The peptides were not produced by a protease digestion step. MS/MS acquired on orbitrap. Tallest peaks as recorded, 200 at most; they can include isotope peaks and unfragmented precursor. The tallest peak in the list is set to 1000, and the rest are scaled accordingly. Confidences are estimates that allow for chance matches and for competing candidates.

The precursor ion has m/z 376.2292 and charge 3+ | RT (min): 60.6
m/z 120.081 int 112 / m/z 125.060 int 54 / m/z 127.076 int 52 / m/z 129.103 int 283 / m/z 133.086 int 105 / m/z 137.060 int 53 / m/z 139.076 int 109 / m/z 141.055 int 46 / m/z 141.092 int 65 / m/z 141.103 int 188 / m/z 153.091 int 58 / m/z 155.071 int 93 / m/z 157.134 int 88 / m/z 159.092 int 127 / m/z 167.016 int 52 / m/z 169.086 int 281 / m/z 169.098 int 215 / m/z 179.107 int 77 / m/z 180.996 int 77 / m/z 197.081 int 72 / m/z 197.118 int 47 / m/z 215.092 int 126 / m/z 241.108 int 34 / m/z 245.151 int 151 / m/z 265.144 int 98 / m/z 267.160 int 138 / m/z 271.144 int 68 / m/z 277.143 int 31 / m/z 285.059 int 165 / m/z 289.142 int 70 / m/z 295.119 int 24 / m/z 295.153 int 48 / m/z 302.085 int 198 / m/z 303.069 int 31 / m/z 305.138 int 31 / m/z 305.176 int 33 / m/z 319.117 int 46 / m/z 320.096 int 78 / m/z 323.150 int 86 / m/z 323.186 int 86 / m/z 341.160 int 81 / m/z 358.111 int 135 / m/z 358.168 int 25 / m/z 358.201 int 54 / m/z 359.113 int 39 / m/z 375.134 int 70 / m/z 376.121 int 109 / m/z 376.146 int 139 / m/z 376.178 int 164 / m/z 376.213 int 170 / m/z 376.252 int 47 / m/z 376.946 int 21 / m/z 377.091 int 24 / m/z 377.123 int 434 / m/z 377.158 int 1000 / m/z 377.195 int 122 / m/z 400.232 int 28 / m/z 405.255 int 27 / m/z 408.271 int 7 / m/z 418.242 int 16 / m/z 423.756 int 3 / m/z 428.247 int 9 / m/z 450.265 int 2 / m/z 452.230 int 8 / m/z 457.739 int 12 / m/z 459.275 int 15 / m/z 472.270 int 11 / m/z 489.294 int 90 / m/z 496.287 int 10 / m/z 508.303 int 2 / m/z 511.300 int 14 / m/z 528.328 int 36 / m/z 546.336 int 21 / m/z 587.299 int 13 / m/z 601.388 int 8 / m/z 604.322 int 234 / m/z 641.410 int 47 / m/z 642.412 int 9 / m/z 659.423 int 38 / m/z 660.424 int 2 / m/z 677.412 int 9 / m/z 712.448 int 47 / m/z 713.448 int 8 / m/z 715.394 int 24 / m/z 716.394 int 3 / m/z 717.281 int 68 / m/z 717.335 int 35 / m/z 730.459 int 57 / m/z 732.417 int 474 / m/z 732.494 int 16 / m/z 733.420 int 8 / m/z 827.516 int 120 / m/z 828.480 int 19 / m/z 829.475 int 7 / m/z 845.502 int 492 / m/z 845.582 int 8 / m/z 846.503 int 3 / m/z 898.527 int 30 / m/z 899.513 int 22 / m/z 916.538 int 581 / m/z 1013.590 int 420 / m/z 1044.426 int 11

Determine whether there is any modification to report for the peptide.
Negative.

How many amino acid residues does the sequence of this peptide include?
9 residues.

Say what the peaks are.
159.092 Imm-W, 245.151 y3^2, 358.201 y5-NH3^2, 400.232 internal KDR, 472.270 y3-NH3, 489.294 y3, 528.328 internal KDRK, 587.299 y4-NH3, 604.322 y4, 715.394 y5-NH3, 716.394 y5-NH3 iso1, 732.417 y5, 733.420 y5 iso1, 828.480 y6-NH3, 845.502 y6, 846.503 y6 iso1, 898.527 y7-H2O, 899.513 y7-NH3, 916.538 y7, 1013.590 y8

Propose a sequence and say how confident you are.
1. LPALKDRKW, very high

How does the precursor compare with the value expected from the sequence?
The error is -0.1 ppm, given a calculated m/z of 376.2292.

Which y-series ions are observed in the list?
y3, y4, y5, y6, y7 and y8.